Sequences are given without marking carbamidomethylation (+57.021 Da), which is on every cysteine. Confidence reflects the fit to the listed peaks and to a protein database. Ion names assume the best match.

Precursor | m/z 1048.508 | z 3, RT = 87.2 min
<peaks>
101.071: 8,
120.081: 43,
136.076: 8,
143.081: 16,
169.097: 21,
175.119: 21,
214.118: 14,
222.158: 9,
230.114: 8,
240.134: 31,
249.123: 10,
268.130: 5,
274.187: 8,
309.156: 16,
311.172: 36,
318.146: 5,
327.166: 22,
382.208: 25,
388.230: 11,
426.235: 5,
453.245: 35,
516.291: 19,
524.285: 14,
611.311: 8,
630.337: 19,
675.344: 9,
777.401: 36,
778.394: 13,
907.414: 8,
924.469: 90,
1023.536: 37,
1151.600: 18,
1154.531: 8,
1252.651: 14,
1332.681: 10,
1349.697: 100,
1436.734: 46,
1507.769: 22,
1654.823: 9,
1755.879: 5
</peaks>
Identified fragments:
  175.119 y1
  274.187 y2
  388.230 y3
  516.291 y5
  630.337 y6
  777.401 y7
  924.469 y8
  1023.536 y9
  1151.600 y10
  1252.651 y11
  1349.697 y12
  675.344 y12 2+
  1436.734 y13
  1507.769 y14
  1654.823 y15
  1755.879 y16
  143.081 b2
  214.118 b3
  311.172 b4
  382.208 b5
  453.245 b6
  524.285 b7
  611.311 b8
  1154.531 b13
  1332.681 y12-NH3
  169.097 int AP
  230.114 int TQ
  240.134 int AAP
  249.123 int FT
  309.156 int PTQ-H2O
  327.166 int PTQ
  426.235 int PTQV
  101.071 immonium Q
  120.081 immonium F
Proposed peptides:
* AAAPAAASGPNQM[Oxidation]SFTFASPTQVFFNGANVR (secure)
Modified residues: oxidation on M13 | Chemical formula: C139H207N39O43S | Calculated monoisotopic mass: 3142.4931 Da | Intensity explained: 94% | Bonds covered: 23 of 30 | Protein match: ATP synthase F(1) complex subunit delta, mitochondrial (ATP5F1D, P30049) | Protein positions: 26-56 | Species: Homo sapiens | Order taken from the database: G9-M13, S14-F15, G27-A28

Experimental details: Sample: Homo sapiens. Fragmentation used: HCD.